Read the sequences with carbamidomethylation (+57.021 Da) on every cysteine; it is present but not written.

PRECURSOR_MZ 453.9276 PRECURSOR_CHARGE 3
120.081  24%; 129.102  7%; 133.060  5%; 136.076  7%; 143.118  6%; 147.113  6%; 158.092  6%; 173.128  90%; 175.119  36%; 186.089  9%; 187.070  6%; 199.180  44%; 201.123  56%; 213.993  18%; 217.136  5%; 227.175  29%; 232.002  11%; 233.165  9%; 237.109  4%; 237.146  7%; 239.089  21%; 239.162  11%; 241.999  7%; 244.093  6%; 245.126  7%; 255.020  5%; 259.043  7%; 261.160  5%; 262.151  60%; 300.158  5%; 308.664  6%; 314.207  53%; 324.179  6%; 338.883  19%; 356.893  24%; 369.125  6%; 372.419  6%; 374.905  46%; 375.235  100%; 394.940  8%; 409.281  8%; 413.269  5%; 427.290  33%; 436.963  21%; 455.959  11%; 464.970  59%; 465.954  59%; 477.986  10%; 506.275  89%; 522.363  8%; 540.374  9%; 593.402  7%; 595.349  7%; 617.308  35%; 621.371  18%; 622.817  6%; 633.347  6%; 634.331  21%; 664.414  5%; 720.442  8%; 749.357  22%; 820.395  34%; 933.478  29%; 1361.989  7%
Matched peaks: 175.12 y1 +R, 262.15 y2 +S, 375.24 y3 +I, 506.28 y4 +M, 634.33 y5 +Q, 749.36 y6 +D, 820.40 y7 +A, 933.48 y8 +L, 201.12 b2 +TV, 314.21 b3 +L, 427.29 b4 +L, 540.37 b5 +L, 158.09 y1-NH3, 245.13 y2-NH3, 617.31 y5-NH3, 308.66 y5-H2O²⁺, 409.28 b4-H2O, 522.36 b5-H2O, 593.40 b6-H2O, 173.13 a2, 187.07 internal AD, 199.18 internal LL-CO, 227.18 internal LL, 244.09 internal DQ, 300.16 internal LAD
Candidates:
- TVLLLADQMISR (confident)
Molecular formula: C59H106N16O18S
Precursor mass error: +1.3 ppm
Bonds covered: 10 of 11

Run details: The sample was obtained from Homo sapiens. Peptides were produced with trypsin as the protease. Tandem mass spectra were obtained by HCD.